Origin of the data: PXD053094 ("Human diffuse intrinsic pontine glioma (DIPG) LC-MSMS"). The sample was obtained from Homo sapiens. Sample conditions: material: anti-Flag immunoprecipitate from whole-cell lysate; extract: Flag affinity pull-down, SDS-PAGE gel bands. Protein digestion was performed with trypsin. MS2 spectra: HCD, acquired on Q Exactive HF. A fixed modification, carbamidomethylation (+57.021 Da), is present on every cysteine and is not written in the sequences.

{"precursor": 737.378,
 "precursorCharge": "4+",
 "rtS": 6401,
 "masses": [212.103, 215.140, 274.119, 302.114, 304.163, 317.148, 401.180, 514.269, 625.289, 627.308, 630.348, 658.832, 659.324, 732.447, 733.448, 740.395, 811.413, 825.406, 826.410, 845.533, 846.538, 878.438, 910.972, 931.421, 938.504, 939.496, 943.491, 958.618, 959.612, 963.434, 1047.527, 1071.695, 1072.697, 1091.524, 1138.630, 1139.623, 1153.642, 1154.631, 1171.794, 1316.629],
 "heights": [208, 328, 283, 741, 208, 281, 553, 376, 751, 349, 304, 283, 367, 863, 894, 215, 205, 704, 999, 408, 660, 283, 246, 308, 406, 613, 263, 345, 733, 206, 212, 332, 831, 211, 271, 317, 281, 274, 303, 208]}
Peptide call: LTALELIAFLATEEDPKQWLNMDER
Est. probability: 0.60
Competing matches: something unlisted [0.40]
Identified fragments:
| m/z | ion |
|---|---|
| 304.163 | y2 |
| 963.434 | y7 |
| 1316.629 | y10 |
| 658.832 | y10(2+) |
| 931.421 | y15(2+) |
| 215.140 | b2 |
| 401.180 | y3-18 |